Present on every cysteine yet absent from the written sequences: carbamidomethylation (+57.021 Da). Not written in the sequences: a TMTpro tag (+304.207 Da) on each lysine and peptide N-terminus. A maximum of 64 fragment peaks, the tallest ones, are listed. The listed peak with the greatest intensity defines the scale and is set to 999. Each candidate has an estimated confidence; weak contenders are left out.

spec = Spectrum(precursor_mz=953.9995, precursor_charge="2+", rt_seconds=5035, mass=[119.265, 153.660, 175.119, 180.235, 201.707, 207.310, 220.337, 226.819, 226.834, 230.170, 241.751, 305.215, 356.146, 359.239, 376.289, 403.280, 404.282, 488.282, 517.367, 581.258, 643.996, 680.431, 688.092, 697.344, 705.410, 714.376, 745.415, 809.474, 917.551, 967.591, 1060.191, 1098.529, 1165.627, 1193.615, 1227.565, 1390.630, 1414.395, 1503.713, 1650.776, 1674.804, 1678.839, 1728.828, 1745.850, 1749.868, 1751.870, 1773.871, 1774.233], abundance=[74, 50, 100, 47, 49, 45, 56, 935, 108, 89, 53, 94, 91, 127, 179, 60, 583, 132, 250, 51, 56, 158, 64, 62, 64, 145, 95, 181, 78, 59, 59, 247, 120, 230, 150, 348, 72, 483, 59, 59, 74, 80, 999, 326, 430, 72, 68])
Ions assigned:
* 175.12 = y1
* 359.24 = y3
* 488.28 = y4
* 714.38 = y6
* 1098.53 = y10
* 1227.57 = y11
* 1390.63 = y12
* 1503.71 = y13
* 404.28 = b1
* 517.37 = b2
* 680.43 = b3
* 809.47 = b4
* 1193.62 = b8
* 697.34 = y6-NH3
* 376.29 = a1
* 1165.63 = a8
* 356.15 = int PEE
* 305.22 = intact tag
Likeliest peptide: VLYEMD[Dehydrated]GVPEELAR, good
Chemical formula: C79[13C]7H136N18[15N]2O26S
Calculated mass: 1905.9831 Da
Precursor error: +0.7 ppm
Bonds covered: 8 of 13
Observed mass: 1905.984 Da

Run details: The digesting enzyme was trypsin. MS/MS acquired on Orbitrap Fusion Lumos.